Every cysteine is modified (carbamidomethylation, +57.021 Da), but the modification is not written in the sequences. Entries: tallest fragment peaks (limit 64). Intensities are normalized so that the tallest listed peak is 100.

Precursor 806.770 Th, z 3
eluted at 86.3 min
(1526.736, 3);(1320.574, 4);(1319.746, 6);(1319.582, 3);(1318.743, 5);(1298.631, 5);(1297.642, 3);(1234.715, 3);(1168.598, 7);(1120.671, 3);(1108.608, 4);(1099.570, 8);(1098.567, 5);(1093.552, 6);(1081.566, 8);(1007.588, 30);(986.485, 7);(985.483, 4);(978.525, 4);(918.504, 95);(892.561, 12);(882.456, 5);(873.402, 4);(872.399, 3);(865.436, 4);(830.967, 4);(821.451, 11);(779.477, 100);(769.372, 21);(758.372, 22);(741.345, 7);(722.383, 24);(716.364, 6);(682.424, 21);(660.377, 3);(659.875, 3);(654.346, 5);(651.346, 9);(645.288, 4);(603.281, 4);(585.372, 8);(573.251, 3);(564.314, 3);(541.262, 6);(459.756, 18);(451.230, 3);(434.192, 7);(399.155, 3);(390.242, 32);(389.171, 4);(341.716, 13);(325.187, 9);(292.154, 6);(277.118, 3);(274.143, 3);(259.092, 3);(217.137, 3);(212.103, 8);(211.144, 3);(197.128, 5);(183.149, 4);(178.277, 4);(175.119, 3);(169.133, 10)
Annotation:
* 175.119 = y1
* 585.372 = y5
* 682.424 = y6
* 341.716 = y6++
* 779.477 = y7
* 390.242 = y7++
* 892.561 = y8
* 1007.588 = y9
* 1120.671 = y10
* 1234.715 = y11
* 830.967 = y15++
* 325.187 = int. PNL
* 541.262 = int. PVTEN
* 654.346 = int. PVTENI
Peptide: RYNPNLPVTENIDLPPPLLSR
Reliability: 90%
Elemental formula: C109H176N30O32
Explained intensity: 38%
Backbone bonds with an ion: 9 of 20
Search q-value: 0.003
Precursor neutral mass: 2417.288 Da
Cleavage: one end was not made by the enzyme
Order not fixed by the main ion series: R1-L6, P7-E10, P17-S20

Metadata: Species sampled: Saccharomyces cerevisiae. Recorded for this sample: run type: fraction series; material: purified MCM2-7 double hexamer-Sld3/Sld7 protein complex; treatment: BS3 crosslinking; dose: 5 mM BS3; extract: tryptic peptides, size exclusion enriched crosslinked peptides; fraction: SEC fraction 7. Proteins were subjected to digestion with trypsin. The instrument used was Orbitrap Fusion Lumos.